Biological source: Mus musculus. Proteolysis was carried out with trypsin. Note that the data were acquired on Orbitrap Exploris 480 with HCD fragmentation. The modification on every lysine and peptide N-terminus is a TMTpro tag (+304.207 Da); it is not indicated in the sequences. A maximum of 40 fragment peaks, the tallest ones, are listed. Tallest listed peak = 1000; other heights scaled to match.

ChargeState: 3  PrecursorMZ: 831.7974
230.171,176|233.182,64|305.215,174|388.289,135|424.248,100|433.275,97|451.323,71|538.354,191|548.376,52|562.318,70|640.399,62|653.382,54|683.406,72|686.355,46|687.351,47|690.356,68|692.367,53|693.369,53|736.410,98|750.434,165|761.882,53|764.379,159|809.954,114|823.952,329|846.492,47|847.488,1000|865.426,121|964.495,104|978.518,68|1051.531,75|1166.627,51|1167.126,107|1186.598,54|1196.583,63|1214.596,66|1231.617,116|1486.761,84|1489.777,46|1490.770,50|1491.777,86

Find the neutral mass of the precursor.
Evaluating 3 × (m/z − 1.00728) gives 2492.370 Da.

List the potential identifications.
QESDTVSYKPPDSK (prob. 0.99)

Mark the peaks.
- 451.32: y1 +K
- 538.35: y2 +S
- 653.38: y3 +D
- 750.43: y4 +P
- 847.49: y5 +P
- 424.25: y5(2+)
- 640.40: y6(2+) +K
- 433.28: b1 +Q
- 562.32: b2 +E
- 764.38: b4 +SD
- 865.43: b5 +T
- 964.50: b6 +V
- 1051.53: b7 +S
- 1214.60: b8 +Y
- 823.95: b9(2+) +K
- 978.52: b12(2+) +PPD
- 1196.58: b8-18
- 1186.60: a8
- 683.41: int(SYK)
- 305.22: whole tag

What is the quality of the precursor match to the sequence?
Error +4.9 ppm vs. calculated m/z 831.7933.

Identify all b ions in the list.
b1, b2, b4, b5, b6, b7, b8, b9 and b12.

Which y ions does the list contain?
y1, y2, y3, y4, y5 and y6.

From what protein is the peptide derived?
Testis-expressed protein 2 (Tex2, Q6ZPJ0), residues 227 to 240.